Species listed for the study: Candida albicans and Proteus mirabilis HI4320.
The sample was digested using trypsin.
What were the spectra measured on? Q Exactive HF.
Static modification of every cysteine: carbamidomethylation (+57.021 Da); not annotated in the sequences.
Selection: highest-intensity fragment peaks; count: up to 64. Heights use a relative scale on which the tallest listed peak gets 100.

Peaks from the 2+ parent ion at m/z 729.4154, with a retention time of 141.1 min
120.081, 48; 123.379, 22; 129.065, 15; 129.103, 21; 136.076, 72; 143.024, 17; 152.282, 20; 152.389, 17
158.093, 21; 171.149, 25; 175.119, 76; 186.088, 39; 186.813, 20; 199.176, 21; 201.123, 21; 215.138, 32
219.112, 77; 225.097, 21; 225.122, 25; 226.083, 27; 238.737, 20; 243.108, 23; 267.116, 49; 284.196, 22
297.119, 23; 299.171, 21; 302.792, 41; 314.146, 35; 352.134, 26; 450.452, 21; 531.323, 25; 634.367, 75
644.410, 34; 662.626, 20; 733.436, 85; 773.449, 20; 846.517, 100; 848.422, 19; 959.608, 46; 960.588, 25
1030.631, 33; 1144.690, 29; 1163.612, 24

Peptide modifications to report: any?
Modifications to report: none.

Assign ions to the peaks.
175.12 (y1+), 634.37 (y5+), 733.44 (y6+), 846.52 (y7+), 959.61 (y8+), 1144.69 (y10+), 186.09 (b2+), 314.15 (b3+), 297.12 (b3-NH3+), 158.09 (a2+), 243.11 (int(NQ)), 284.20 (int(LVA)), 299.17 (int(NAL)), 120.08 (imm. F)

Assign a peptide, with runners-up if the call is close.
ANQNALLVAQFLR
Confidence in the match: 0.99
Alternatives: -